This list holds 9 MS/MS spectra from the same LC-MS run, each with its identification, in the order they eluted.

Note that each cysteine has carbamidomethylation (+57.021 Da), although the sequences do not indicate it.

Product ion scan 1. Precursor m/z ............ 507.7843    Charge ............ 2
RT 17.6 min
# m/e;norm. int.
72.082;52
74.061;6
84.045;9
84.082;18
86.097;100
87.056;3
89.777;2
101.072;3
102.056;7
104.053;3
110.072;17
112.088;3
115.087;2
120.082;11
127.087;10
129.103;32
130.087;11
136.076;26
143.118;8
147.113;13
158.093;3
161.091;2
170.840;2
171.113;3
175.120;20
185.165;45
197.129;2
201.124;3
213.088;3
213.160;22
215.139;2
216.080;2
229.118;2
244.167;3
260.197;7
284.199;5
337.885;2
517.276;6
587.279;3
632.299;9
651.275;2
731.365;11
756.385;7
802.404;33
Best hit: LVAVDENVR - 0.99
Assignments: 72.08: V immonium, 84.05: E-H2O immonium, 86.10: L/I immonium, 87.06: N immonium, 102.06: E immonium, 112.09: R-NH3 immonium, 143.12: VA-CO internal, 158.09: y1-NH3+, 171.11: VA internal, 175.12: y1+, 185.17: a2+, 213.16: b2+, 284.20: b3+, 517.28: y4+, 632.30: y5+, 731.37: y6+, 802.40: y7+

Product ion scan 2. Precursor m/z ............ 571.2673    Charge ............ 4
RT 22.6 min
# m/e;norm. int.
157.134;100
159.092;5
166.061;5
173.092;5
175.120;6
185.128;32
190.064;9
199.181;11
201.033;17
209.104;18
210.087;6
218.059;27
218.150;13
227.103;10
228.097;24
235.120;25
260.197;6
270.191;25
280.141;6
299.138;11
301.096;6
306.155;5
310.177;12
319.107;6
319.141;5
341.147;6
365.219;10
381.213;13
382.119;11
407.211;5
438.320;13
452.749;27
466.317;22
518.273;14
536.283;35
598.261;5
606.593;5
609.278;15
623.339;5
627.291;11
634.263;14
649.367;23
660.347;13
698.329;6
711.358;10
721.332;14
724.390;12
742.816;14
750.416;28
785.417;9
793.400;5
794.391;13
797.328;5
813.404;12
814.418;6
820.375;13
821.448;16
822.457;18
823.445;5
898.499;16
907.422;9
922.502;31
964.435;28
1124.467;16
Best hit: AIIAPHAGYTYCGSCAAHAYK - 0.90
Assignments: 157.13: a2+, 185.13: b2+, 280.14: AAH internal, 301.10: SCA-H2O internal, 306.16: APH internal, 310.18: y2+, 319.11: SCA internal, 381.21: y3+, 518.27: y4+, 627.29: PHAGYT internal, 660.35: y6+, 820.38: y7+, 907.42: y8+, 964.44: y9+, 1124.47: y10+

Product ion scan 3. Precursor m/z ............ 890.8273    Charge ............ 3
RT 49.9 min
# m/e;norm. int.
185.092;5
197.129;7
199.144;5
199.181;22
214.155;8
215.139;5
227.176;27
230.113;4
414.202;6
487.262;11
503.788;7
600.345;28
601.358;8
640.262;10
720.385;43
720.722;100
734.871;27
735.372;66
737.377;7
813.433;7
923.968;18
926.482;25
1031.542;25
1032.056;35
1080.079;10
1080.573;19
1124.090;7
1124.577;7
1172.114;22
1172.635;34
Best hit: LLTPSPPLPEPERVVTSAADIPQSR - 0.90
Assignments: 199.18: a2+, 227.18: b2+, 230.11: SAA internal, 487.26: y4+, 600.35: y5+, 813.43: y15++, 926.48: y17++, 1031.54: y19++, 1080.08: y20++, 1080.57: y20++ isotope, 1172.11: y22++

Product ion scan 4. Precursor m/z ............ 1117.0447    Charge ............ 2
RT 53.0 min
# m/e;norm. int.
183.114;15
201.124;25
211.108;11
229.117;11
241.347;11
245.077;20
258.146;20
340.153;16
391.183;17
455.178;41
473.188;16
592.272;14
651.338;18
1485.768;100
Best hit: EVEDFQPYFKGEIFLDEK - 0.90
Assignments: 201.12: a2+, 211.11: b2-H2O+, 229.12: b2+, 245.08: ED internal, 258.15: y2-H2O+, 340.15: b3-H2O+, 391.18: y3+, 455.18: b4-H2O+, 473.19: b4+, 651.34: y5+, 1485.77: y12+

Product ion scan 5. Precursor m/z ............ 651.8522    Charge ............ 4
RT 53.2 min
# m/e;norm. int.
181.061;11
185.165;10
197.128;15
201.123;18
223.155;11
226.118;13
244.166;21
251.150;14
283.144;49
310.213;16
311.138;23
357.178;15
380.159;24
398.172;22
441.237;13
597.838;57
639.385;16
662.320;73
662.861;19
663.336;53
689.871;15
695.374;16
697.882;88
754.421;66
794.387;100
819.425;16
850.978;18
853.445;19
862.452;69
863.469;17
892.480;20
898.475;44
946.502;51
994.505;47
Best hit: QDLLTAAPASEIAEGLNLHTIRDR - 0.90
Assignments: 357.18: b3+, 597.84: y10++, 695.37: b7-H2O+, 697.88: y12++, 754.42: y13++, 853.45: y15-H2O++, 862.45: y15++, 863.47: b9-H2O+, 946.50: y17++

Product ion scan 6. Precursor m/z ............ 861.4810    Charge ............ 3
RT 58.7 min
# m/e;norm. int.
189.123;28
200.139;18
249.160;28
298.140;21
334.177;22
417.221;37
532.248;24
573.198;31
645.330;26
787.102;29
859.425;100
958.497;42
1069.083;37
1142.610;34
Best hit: VAYISFGPHAGKLVAIVDVIDQNR - 0.90
Assignments: 334.18: b3+, 417.22: y3+, 532.25: y4+, 645.33: y5+, 859.43: y7+, 958.50: y8+, 1142.61: y10+

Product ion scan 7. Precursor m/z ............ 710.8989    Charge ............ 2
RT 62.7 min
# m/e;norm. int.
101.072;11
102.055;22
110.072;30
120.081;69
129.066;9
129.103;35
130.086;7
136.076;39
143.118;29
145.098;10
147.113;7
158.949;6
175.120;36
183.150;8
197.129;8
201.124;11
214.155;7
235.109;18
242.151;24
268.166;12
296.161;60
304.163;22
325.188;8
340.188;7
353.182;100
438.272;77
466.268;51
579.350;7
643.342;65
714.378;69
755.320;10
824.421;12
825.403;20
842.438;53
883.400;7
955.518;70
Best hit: (-17.03)-QLAGILQAPLEER - 0.99
Assignments: 101.07: Q immonium, 102.06: E immonium, 129.07: AG internal, 175.12: y1+, 197.13: a2+, 214.16: LQ-CO internal, 242.15: LQ internal, 268.17: a3+, 296.16: b3+, 304.16: y2+, 325.19: a4+, 340.19: PLE internal, 353.18: b4+, 438.27: a5+, 466.27: b5+, 579.35: b6+, 643.34: y5+, 714.38: y6+, 824.42: y7-H2O+, 825.40: y7-NH3+, 842.44: y7+, 955.52: y8+

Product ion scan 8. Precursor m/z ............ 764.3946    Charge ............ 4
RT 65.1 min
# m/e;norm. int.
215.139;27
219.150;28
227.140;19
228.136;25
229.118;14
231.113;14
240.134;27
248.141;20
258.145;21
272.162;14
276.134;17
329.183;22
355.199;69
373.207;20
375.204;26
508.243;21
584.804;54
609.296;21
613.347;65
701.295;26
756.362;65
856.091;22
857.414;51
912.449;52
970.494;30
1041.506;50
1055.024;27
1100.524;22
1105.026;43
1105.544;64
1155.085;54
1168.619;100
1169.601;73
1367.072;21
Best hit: SALTVQFVTGSFIEKYDPTIEDFYRK - 0.90
Assignments: 215.14: LT internal, 228.14: VQ internal, 240.13: EK-H2O internal, 248.14: QF-CO internal, 258.15: EK internal, 272.16: b3+, 276.13: QF internal, 329.18: TVQ internal, 355.20: b4-H2O+, 373.21: b4+, 375.20: VQF internal, 584.80: y9++, 613.35: y4+, 857.41: y6+, 970.49: y7+, 1105.03: y18++, 1155.09: b21-H2O++, 1168.62: y9+

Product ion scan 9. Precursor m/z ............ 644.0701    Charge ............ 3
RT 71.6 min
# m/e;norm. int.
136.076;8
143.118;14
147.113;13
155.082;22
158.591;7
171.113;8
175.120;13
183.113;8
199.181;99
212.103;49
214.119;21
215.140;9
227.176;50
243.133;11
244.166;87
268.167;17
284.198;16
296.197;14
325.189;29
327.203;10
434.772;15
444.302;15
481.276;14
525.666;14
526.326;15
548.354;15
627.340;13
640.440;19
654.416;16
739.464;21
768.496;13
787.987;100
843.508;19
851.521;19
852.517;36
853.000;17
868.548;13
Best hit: ILEPGLNVLIPVLDRIR - 0.90
Assignments: 143.12: GL-CO internal, 155.08: PG internal, 171.11: GL internal, 175.12: y1+, 199.18: a2+, 214.12: NV internal, 215.14: LE-CO internal, 227.18: b2+, 243.13: LE internal, 268.17: PGL internal, 327.20: LNV internal, 434.77: y7++, 444.30: y3+, 481.28: PGLNV internal, 525.67: y14+++, 654.42: y11++, 739.46: y13++, 787.99: y14++, 843.51: y15-H2O++, 851.52: y7-NH3+, 852.52: y15++, 868.55: y7+

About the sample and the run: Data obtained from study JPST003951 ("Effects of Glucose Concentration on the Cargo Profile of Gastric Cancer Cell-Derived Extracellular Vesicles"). Sampled organism(s): Mus musculus. Proteins were digested with trypsin. Tandem mass spectra were obtained on Q Exactive.